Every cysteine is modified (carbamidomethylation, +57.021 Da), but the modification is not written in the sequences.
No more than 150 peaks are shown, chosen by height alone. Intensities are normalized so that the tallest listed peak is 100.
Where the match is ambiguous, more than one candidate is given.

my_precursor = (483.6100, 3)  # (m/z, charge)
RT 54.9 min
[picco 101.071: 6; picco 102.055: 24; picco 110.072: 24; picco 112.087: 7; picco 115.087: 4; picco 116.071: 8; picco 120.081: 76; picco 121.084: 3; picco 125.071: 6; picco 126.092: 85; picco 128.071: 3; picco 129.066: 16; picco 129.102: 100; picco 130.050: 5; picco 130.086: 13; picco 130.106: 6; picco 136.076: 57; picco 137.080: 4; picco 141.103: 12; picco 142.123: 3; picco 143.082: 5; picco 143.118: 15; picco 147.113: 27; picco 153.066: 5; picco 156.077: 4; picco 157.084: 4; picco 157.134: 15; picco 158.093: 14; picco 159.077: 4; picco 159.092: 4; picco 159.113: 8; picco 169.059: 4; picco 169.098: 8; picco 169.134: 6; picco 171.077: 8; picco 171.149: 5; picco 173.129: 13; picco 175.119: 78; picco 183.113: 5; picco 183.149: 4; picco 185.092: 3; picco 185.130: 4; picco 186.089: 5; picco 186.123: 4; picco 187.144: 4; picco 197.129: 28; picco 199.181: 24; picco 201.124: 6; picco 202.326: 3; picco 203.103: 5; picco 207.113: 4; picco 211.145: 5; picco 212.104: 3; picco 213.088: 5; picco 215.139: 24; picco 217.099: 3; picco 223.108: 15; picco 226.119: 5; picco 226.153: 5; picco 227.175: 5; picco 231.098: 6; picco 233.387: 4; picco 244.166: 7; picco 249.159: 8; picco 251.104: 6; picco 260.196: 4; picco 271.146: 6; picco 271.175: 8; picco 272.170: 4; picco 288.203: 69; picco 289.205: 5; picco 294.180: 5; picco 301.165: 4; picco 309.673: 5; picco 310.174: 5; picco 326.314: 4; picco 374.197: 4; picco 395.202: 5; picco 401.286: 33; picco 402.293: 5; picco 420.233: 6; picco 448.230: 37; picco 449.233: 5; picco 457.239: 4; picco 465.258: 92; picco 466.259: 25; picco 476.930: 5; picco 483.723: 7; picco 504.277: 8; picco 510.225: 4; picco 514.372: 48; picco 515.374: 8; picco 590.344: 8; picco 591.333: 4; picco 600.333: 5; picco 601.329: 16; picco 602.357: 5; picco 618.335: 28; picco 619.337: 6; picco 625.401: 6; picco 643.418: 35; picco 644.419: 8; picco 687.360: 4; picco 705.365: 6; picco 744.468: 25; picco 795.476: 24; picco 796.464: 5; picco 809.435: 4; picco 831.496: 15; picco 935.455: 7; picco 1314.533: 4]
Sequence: (+42.01)-RYQKSTELLIR
Est. probability: 0.80
Could also be: RYQK(+42.01)STELLIR (prob. 0.15)
The site of the modification is ambiguous.
Neutral mass: 1447.808 Da
Annotated peaks under the best match:
175.119,y1
288.203,y2
401.286,y3
514.372,y4
643.418,y5
744.468,y6
831.496,y7
618.335,b4
309.673,b4 2+
705.365,b5
935.455,b7
158.093,y1-NH3
271.175,y2-NH3
625.401,y5-H2O
600.333,b4-H2O
687.360,b5-H2O
395.202,b6-NH3 2+
590.344,a4
101.071,Imm-Q
102.055,Imm-E
112.087,Imm-R-NH3
136.076,Imm-Y
137.080,Imm-Y M+1
289.205,y2 M+1
402.293,y3 M+1
515.374,y4 M+1
619.337,b4 M+1
644.419,y5 M+1

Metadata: The material is from Homo sapiens. Conditions of this sample: material: peripheral blood mononuclear cells; treatment: inflammatory stimulation plus dexamethasone; extract: nuclear proteins; method: Q Exactive LC-MS/MS. Digestion protease: trypsin. Ions fragmented via HCD.